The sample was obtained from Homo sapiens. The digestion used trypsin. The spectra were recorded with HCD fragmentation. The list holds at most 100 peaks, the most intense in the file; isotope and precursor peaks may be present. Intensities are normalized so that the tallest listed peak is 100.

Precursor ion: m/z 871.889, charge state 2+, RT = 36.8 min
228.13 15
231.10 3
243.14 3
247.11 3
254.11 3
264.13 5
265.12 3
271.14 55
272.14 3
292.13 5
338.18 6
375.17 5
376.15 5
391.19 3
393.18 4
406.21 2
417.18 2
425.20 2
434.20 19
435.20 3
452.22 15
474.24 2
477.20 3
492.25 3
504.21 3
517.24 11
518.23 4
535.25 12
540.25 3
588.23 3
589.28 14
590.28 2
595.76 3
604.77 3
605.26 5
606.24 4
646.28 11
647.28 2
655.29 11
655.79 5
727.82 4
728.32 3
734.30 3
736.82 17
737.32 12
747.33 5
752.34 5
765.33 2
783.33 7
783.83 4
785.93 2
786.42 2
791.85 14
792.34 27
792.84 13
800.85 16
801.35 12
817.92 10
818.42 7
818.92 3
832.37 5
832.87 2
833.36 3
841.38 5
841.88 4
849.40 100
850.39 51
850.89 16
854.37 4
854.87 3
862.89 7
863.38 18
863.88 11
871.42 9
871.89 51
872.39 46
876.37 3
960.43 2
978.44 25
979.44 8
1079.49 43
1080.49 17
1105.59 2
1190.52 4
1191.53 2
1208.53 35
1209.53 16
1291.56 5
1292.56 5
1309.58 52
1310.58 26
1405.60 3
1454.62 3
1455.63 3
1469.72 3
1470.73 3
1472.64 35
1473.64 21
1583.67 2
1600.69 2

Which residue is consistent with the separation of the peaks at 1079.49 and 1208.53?
The interval measures 129.04 and matches glutamate (E), residue mass 129.04.

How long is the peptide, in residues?
Number of residues: 13.

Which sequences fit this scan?
[Carbamyl]-VQYTETEPYHNYR 0.99

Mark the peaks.
231.10 internal-TE
243.14 a(2)+
247.11 internal-YT-H2O
254.11 b(2)-NH3+
264.13 internal-QY-CO
265.12 internal-YT
271.14 b(2)+
272.14 b(2)+ isotope
292.13 internal-QY
338.18 y(2)+
375.17 internal-QYT-H2O
393.18 internal-QYT
406.21 a(3)+
417.18 b(3)-NH3+
425.20 y(6)++
434.20 b(3)+
435.20 b(3)+ isotope
452.22 y(3)+
517.24 b(4)-H2O+
535.25 b(4)+
540.25 y(8)++
589.28 y(4)+
590.28 y(4)+ isotope
595.76 y(9)-H2O++
604.77 y(9)++
646.28 b(10)++
655.29 y(10)++
655.79 y(10)++ isotope
727.82 y(11)-H2O++
728.32 y(11)-H2O++ isotope
736.82 y(11)++
737.32 y(11)++ isotope
747.33 b(6)-H2O+
752.34 y(5)+
791.85 y(12)-H2O++
792.34 y(12)-NH3++
792.84 y(12)-NH3++ isotope
800.85 y(12)++
801.35 y(12)++ isotope
832.37 y(6)-NH3+
849.40 y(6)+
850.39 y(6)+ isotope
862.89 p-H2O++
863.38 p-NH3++
863.88 p-NH3++ isotope
871.89 p++
872.39 p++ isotope
876.37 b(7)-H2O+
960.43 y(7)-H2O+
978.44 y(7)+
979.44 y(7)+ isotope
1079.49 y(8)+
1080.49 y(8)+ isotope
1190.52 y(9)-H2O+
1191.53 y(9)-H2O+ isotope
1208.53 y(9)+
1209.53 y(9)+ isotope
1291.56 b(10)+
1292.56 b(10)+ isotope
1309.58 y(10)+
1310.58 y(10)+ isotope
1405.60 b(11)+
1454.62 y(11)-H2O+
1455.63 y(11)-H2O+ isotope
1472.64 y(11)+
1473.64 y(11)+ isotope
1583.67 y(12)-NH3+
1600.69 y(12)+

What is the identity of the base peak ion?
Peak at m/z 849.40, assigned y(6)+: the last 6 residues (PYHNYR), charge 1+.

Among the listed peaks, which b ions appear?
b2, b3, b4, b10 and b11.

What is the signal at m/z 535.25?
The identity of the m/z 535.25 peak is b(4)+: the first 4 residues (VQYT), charge 1+.

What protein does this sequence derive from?
Zinc finger CCCH domain-containing protein 18 (ZC3H18, Q86VM9), residues 390 to 402.